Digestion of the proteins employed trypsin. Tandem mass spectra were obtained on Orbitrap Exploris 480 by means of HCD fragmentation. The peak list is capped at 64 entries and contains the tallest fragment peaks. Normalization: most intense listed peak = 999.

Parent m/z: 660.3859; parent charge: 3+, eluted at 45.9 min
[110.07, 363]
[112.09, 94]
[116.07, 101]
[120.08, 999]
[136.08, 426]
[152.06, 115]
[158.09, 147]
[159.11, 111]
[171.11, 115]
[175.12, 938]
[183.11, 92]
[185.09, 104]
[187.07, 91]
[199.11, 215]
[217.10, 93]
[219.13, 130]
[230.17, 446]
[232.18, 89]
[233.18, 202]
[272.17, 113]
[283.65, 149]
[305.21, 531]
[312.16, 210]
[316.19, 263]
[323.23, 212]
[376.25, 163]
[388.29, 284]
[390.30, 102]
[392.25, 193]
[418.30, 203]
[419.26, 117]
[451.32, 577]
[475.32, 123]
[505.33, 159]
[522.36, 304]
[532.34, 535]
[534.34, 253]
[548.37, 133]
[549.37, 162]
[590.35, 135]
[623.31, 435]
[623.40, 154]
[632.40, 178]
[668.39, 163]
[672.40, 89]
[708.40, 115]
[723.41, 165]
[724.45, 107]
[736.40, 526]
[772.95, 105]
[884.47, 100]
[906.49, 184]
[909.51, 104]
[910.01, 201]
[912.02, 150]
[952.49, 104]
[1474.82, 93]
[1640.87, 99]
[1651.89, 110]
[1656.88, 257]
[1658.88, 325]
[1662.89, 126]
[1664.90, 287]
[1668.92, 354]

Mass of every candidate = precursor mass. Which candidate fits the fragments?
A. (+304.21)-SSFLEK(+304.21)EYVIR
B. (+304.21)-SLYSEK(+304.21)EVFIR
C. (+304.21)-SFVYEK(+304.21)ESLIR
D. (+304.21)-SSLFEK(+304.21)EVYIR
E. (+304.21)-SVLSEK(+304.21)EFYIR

(+304.21)-SLYSEK(+304.21)EVFIR, listed as B.

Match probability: 99%
Marked peaks:
* 120.08 = Imm-F
* 175.12 = y1
* 305.21 = tag ion
* 136.08 = Imm-Y
* 534.34 = y4
* 392.25 = b1
* 723.41 = b7++
* 668.39 = b3
* 505.33 = b2
* 158.09 = y1-NH3
* 772.95 = b8++
* 884.47 = b5
* 112.09 = Imm-R-NH3
* 1474.82 = y9